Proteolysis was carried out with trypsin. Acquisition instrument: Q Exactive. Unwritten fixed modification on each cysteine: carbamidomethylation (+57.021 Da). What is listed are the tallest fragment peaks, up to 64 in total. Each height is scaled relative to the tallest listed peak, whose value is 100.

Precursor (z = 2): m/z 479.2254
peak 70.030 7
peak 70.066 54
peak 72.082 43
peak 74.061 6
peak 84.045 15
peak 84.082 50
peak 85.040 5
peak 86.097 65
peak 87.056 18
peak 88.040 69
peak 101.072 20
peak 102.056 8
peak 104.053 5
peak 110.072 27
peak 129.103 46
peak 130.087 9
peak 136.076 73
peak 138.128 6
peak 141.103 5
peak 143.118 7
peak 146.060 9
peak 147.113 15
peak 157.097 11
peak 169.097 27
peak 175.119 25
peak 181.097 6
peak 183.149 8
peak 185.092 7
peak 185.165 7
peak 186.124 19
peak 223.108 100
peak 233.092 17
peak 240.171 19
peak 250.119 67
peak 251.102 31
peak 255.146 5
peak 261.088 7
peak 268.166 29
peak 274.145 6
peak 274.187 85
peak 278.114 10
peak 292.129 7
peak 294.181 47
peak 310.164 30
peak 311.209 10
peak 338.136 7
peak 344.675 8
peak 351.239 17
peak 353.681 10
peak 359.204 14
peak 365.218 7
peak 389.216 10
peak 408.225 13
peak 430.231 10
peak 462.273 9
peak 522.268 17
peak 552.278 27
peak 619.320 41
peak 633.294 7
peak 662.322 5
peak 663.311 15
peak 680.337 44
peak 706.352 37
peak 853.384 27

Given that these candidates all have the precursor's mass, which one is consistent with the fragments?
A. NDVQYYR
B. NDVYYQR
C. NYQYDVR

C, that is, NYQYDVR.

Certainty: 99%
Annotation: 274.187 is y2, 136.076 is Y immonium, 88.040 is D immonium, 250.119 is a2, 680.337 is y5, 72.082 is V immonium, 552.278 is y4, 175.119 is y1, 101.072 is Q immonium, 87.056 is a1, 84.045 is Q-NH3 immonium, 663.311 is y5-NH3, 278.114 is b2, 389.216 is y3, 261.088 is b2-NH3, 662.322 is y5-H2O